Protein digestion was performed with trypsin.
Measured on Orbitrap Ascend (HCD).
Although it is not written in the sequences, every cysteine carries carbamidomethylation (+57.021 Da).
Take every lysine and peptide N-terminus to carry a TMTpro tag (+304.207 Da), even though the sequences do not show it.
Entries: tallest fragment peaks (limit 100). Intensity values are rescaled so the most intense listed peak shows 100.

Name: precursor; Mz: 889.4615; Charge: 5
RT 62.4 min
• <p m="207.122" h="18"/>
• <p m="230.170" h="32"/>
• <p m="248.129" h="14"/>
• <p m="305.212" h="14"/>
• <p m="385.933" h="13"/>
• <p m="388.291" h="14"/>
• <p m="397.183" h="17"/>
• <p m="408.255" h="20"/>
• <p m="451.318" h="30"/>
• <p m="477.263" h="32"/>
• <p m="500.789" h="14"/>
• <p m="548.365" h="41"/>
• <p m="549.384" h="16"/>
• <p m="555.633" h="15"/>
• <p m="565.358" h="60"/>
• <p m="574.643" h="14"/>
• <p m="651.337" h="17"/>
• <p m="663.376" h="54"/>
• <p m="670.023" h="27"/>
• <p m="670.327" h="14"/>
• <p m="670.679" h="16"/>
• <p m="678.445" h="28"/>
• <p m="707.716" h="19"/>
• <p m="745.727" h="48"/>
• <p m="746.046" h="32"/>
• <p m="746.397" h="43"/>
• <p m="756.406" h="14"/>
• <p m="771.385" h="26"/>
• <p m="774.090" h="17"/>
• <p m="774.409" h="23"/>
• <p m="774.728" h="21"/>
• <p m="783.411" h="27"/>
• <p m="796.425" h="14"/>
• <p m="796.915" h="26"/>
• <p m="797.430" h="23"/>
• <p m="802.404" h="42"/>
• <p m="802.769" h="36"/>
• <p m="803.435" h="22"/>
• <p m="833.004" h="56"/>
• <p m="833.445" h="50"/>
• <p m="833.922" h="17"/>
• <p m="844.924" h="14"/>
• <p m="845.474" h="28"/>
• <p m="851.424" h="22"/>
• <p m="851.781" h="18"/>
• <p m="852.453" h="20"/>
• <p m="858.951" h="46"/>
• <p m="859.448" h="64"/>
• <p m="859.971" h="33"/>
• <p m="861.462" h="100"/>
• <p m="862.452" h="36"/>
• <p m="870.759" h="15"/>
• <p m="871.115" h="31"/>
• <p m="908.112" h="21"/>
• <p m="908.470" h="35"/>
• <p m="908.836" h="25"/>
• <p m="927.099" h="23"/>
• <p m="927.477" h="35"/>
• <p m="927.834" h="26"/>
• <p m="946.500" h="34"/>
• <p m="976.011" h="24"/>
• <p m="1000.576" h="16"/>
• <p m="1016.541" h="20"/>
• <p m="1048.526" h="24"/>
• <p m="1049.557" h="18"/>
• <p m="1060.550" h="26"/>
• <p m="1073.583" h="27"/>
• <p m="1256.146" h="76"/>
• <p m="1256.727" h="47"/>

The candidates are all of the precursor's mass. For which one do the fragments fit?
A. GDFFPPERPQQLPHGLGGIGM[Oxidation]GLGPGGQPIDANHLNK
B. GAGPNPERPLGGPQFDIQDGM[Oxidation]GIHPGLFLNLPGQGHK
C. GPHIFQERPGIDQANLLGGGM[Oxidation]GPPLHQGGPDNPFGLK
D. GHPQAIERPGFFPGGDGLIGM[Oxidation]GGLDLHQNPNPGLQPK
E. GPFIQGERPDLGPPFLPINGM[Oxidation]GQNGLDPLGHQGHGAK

The answer is GDFFPPERPQQLPHGLGGIGM[Oxidation]GLGPGGQPIDANHLNK, option A.

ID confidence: confident
Ion assignments: 305.212 (tag ion); 408.255 (y4²⁺); 451.318 (y1); 477.263 (b2); 500.789 (y6²⁺); 555.633 (y13³⁺); 565.358 (y2); 574.643 (y14³⁺); 663.376 (y9²⁺); 670.023 (b15³⁺); 678.445 (y3); 707.716 (b16³⁺); 745.727 (b18³⁺); 771.385 (b4); 783.411 (b19³⁺); 802.404 (b11²⁺); 851.424 (b21³⁺); 852.453 (y14-H2O²⁺); 858.951 (b12²⁺); 859.448 (b12²⁺ M+1); 861.462 (y14²⁺); 946.500 (y16²⁺); 976.011 (b14²⁺); 1000.576 (y6); 1016.541 (y18-CH4SO²⁺); 1048.526 (y18²⁺)